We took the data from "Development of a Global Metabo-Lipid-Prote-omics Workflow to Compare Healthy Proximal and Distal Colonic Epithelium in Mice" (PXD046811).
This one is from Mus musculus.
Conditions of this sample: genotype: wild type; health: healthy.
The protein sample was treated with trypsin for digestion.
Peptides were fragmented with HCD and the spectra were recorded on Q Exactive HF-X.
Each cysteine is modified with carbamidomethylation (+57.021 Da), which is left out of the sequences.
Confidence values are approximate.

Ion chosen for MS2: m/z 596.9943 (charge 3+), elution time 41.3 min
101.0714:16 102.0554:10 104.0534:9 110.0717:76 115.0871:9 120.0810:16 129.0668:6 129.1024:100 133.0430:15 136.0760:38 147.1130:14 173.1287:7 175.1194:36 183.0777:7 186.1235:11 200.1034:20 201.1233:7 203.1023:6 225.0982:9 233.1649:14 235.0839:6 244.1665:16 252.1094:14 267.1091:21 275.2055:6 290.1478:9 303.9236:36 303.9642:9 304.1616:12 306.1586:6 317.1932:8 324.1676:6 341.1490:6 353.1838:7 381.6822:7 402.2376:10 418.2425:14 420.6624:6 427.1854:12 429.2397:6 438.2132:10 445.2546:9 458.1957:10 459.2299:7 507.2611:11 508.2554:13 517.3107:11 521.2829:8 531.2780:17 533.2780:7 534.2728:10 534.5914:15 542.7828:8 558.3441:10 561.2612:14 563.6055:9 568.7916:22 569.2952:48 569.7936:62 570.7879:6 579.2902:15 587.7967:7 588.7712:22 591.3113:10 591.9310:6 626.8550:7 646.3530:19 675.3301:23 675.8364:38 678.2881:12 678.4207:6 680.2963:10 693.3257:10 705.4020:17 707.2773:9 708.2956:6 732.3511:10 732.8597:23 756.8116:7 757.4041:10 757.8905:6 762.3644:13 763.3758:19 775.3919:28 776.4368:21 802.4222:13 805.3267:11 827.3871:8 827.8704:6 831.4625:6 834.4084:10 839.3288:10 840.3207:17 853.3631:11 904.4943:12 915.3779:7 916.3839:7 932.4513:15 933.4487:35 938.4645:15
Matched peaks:
175.1194  y(1)
317.1932  y(3)
445.2546  y(4)
558.3441  y(5)
705.4020  y(6)
776.4368  y(7)
904.4943  y(8)
521.2829  y(9)++
802.4222  y(14)++
186.1235  b(2)
507.2611  b(9)++
542.7828  b(10)++
534.2728  b(10)-NH3++
591.3113  parent-NH3+++
101.0714  Q immonium
110.0717  H immonium
120.0810  F immonium
Putative peptide: GKTNHPLHQAFLQAAR
Estimated confidence: near certain
Competing matches: none in contention
Mods: none
Species: Mus musculus
Order taken from the database: G1-K2, T3-L7
Probable co-eluting peptide: HELQANCYEEVKDR, 3+, precursor 597.61. Ions: b(2) 267.1091, y(2) 290.1478, y(3) 418.2425, y(4) 517.3107, b(5) 579.2902, y(5) 646.3530, b(6) 693.3257, y(6) 775.3919, b(7) 853.3631